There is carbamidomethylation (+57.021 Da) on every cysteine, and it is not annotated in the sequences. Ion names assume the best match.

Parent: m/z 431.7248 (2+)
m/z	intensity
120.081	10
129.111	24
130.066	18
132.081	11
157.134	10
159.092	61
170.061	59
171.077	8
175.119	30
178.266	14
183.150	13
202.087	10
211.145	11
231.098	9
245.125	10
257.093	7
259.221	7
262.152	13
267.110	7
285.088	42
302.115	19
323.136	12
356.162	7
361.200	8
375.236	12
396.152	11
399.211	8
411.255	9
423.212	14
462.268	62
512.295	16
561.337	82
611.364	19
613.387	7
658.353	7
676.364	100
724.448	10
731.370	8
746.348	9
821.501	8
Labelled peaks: 175.119 y1 +R, 262.152 y2 +S, 375.236 y3 +I, 462.268 y4 +S, 561.337 y5 +V, 676.364 y6 +D, 302.115 b2 +WD, 245.125 y2-NH3, 658.353 y6-H2O, 423.212 prec-NH3++, 159.092 Imm-W
Best candidate: WDVSISR
Estimated probability: 99%
Competing matches: none
Modified residues: none
Formula: C38H59N11O12
Calculated monoisotopic mass: 861.4345 Da
Matched intensity: 51%
Cleavages seen: 6 of 6
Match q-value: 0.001
Order taken from the database: none
Looks chimeric with: ETQLPLVIHSR, 3+, precursor 431.58. Ions: 231.098 b2, 399.211 y3, 512.295 y4, 611.364 y5, 724.448 y6, 821.501 y7

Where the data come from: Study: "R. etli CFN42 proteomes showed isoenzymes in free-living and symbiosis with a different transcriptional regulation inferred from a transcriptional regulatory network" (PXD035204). The sample comes from Rhizobium etli CFN 42. Sample details: strain: CFN42; material: free-living cells; setting: free-living culture; time: 6 h growth; medium: minimal medium with ammonium chloride and succinate. Protein cleavage by trypsin. Mass spectrometer: LTQ. Fragmentation method: HCD.